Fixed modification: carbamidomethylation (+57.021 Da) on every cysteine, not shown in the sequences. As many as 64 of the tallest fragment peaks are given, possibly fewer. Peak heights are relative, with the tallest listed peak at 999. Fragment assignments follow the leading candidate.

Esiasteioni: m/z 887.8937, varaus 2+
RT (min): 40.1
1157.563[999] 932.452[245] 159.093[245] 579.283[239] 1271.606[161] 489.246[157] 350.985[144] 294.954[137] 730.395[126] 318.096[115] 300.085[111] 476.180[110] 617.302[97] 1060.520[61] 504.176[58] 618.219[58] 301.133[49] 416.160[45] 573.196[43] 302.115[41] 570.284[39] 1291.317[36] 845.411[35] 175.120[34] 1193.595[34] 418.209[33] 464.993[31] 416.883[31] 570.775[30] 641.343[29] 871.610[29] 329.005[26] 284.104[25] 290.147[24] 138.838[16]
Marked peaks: 175.120 y(1), 290.147 y(2), 418.209 y(3), 489.246 y(4), 617.302 y(5), 730.395 y(6), 845.411 y(7), 932.452 y(8), 1060.520 y(9), 1157.563 y(10), 579.283 y(10)^2, 1271.606 y(11), 318.096 b(3), 504.176 b(4), 618.219 b(5), 570.284 y(10)-H2O^2, 570.775 y(10)-NH3^2, 300.085 b(3)-H2O, 476.180 a(4), 301.133 internal WN, 302.115 internal DW, 416.160 internal DWN, 159.093 imm. W
Leading candidate: DSDWNPQSDLQAQDR
Estimated probability: 99%
Close rivals: none found
Source protein: Lymphoid-specific helicase (HELLS, Q9NRZ9)
Protein's organism: Homo sapiens
Neutral mass: 1773.773 Da
Residues the ladder does not order: D1-D3

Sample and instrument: The sample was obtained from Homo sapiens. Frag. method: HCD.